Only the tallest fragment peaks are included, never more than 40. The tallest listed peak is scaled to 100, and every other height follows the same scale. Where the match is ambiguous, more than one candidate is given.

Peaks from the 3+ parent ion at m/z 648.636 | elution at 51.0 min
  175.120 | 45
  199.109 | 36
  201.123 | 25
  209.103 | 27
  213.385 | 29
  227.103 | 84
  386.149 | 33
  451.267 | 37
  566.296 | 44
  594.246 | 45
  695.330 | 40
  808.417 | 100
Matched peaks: y1 = 175.12 | internal PE-CO = 199.11 | b2 = 209.10 | internal PE = 227.10 | internal PQC[+57.0215] = 386.15 | y3 = 451.27 | y4 = 566.30 | b5 = 594.25 | y5 = 695.33 | y6 = 808.42
Call: HAPQC[+57.0215]PESSAAIEDIYR
Reliability: strong
Other candidates: n/a
Formula: C82H126N24O29S | Calculated monoisotopic mass: 1942.8843 Da | Matched intensity: 90% | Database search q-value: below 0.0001

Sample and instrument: This one is from Microbacterium sp. LEw-1055. The proteins had been digested by trypsin. Instrument | Q Exactive HF.